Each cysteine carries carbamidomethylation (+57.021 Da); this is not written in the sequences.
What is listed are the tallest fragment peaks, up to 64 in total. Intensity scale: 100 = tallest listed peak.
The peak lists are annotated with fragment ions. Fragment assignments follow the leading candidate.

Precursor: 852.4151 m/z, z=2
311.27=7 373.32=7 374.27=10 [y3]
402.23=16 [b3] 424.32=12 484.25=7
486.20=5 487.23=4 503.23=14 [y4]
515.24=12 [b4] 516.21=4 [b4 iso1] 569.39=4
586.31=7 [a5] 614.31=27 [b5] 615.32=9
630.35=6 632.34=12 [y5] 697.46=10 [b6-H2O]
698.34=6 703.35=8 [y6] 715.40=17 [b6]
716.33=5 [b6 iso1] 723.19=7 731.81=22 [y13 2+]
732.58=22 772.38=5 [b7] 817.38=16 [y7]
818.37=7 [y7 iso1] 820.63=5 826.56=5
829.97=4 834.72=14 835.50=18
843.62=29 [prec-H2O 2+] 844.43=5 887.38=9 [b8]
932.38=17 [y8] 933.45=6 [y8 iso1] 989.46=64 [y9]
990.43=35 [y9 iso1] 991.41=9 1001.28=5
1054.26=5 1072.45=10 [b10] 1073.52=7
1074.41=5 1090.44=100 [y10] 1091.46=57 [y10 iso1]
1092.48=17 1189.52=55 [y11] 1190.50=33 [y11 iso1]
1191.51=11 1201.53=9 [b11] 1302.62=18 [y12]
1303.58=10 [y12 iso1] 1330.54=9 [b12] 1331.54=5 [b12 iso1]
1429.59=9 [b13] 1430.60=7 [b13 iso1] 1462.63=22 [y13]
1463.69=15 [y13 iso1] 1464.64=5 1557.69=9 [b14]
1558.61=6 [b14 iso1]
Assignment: LQCIVTGDNAEEVQK
Est. probability: 0.99
Mods: only the fixed ones; Error: -2.3 ppm; Backbone bonds with an ion: 13 of 14; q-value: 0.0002; Order not shown by the fragments: L1-Q2

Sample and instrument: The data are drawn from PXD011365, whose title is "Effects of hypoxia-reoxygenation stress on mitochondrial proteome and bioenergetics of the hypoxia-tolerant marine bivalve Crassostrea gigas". The sample was taken from Magallana gigas. The sample: material: gill mitochondria; extract: phosphoprotein-enriched mitochondrial proteins. Digest: trypsin. The fragment scans are low resolution (about ±0.5 m/z).